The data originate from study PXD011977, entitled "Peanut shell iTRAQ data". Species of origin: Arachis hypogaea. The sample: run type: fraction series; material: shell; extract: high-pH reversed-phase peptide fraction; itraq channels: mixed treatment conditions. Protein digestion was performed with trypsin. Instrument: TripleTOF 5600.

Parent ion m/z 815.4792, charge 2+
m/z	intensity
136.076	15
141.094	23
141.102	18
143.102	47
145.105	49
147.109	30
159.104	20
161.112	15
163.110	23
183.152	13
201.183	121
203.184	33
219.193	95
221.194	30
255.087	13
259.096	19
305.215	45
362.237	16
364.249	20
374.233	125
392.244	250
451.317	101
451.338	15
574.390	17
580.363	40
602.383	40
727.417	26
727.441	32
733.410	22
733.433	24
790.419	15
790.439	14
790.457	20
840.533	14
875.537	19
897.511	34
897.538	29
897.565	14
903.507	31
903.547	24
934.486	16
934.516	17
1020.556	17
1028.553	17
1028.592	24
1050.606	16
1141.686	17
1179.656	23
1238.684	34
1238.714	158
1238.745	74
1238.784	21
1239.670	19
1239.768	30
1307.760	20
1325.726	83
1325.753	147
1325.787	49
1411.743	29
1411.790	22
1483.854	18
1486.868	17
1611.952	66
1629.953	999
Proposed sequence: [+304.2054]-SPLMGLFEK[+304.2054] (0.99)
PTMs: an iTRAQ 8-plex tag on the N-terminus and an iTRAQ 8-plex tag on K9 | Chemical formula: C61[13C]14H124N16[15N]2O19S | Mass error: +1.1 ppm | Cleavages seen: 7 of 8 | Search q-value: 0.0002 | Observed mass: 1628.944 Da
Fragment assignments: 451.317 y1 +K[+304.2054], 580.363 y2 +E, 727.417 y3 +F, 897.538 y5 +GL, 1028.592 y6 +M, 1238.714 y8 +PL, 392.244 b1 +[+304.2054]-S, 602.383 b3 +PL, 733.433 b4 +M, 790.439 b5 +G, 1050.606 b7 +LF, 1179.656 b8 +E, 364.249 a1, 574.390 a3, 1629.953 precursor, 305.215 cleaved tag